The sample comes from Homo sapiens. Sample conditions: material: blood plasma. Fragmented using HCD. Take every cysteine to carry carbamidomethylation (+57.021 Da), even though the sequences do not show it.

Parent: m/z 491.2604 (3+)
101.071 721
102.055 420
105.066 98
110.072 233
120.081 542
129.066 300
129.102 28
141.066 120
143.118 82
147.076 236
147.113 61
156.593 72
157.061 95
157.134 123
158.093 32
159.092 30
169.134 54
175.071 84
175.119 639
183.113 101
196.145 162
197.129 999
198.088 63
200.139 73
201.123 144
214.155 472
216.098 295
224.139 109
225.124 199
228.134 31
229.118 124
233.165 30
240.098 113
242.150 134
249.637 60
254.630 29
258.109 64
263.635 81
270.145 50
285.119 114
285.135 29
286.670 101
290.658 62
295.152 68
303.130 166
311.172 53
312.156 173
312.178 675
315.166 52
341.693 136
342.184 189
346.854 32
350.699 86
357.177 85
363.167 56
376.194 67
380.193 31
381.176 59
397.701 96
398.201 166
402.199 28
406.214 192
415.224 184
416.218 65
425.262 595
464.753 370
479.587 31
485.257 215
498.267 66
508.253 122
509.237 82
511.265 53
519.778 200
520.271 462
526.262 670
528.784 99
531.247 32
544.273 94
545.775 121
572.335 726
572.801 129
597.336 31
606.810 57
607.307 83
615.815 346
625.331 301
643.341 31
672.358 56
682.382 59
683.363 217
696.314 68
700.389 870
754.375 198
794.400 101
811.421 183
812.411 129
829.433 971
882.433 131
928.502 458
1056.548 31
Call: QLSSQVEQFLHR
Confidence: firm, 99%
Also possible: nothing close
Share of listed intensity explained: 80%
Taxon: Homo sapiens
Order not fixed by the main ion series: none
Peak identities: 101.071: a1 | 102.055: immonium E | 110.072: immonium H | 120.081: immonium F | 147.076: SS-CO internal | 156.593: y2++ | 157.061: SS-H2O internal | 158.093: y1-NH3 | 175.071: SS internal | 175.119: y1 | 183.113: LS-H2O internal | 198.088: SQ-H2O internal | 200.139: QV-CO internal | 201.123: LS internal | 214.155: a2 | 216.098: SQ internal | 224.139: b2-H2O | 225.124: b2-NH3 | 228.134: QV internal | 229.118: VE internal | 240.098: EQ-H2O internal | 242.150: b2 | 258.109: EQ internal | 285.119: SSQ-H2O internal | 286.670: y4++ | 295.152: y2-NH3 | 303.130: SSQ internal | 311.172: b3-H2O | 312.156: b3-NH3 | 312.178: y2 | 315.166: SQV internal | 342.184: y5-NH3++ | 350.699: y5++ | 357.177: QVE internal | 398.201: b4-H2O | 402.199: SSQV internal | 406.214: y6-H2O++ | 415.224: y6++ | 416.218: b4 | 425.262: y3 | 464.753: y7++ | 485.257: prec-H2O+++ | 519.778: y8-H2O++ | 520.271: y8-NH3++ | 526.262: b5-H2O | 528.784: y8++ | 544.273: b5 | 572.335: y4 | 606.810: y10-H2O++ | 607.307: y10-NH3++ | 615.815: y10++ | 625.331: b6-H2O | 643.341: b6 | 672.358: y11++ | 683.363: y5-NH3 | 700.389: y5 | 754.375: b7-H2O | 811.421: y6-H2O | 812.411: y6-NH3 | 829.433: y6 | 882.433: b8-H2O | 928.502: y7